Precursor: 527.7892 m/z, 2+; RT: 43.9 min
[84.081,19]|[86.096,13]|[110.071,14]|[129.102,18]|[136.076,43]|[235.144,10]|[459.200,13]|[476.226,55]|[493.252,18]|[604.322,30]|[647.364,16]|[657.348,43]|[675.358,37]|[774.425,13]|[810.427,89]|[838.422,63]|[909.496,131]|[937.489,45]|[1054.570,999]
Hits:
* RGFDKAYVV (almost certain)
Modifications: none
Chemical formula: C49H75N13O13
Cleavages seen: 5 of 8
Protein match: Barrier-to-autointegration factor (BANF1, O75531)
Location: 37-45
Species: Homo sapiens
Fragment annotation:
| m/z | ion |
|---|---|
| 84.081 | imm(K-17) |
| 136.076 | imm(Y) |
| 459.200 | b4-17 |
| 476.226 | b4 |
| 604.322 | b5 |
| 647.364 | a6 |
| 657.348 | b6-18 |
| 675.358 | b6 |
| 810.427 | a7 |
| 838.422 | b7 |
| 909.496 | a8 |
| 937.489 | b8 |
| 1054.570 | p |

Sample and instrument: Origin (species): Homo sapiens. Recorded for this sample: run type: fraction series; strain: SK-N-MC expressing HLA-A*02:01; material: cells; health: Ewing sarcoma; treatment: untreated; extract: HLA class I peptides (bb7.2 immunoprecipitation); fraction: 7. No enzymatic digestion preceded the measurement of these peptides. Instrument of acquisition: Orbitrap Fusion.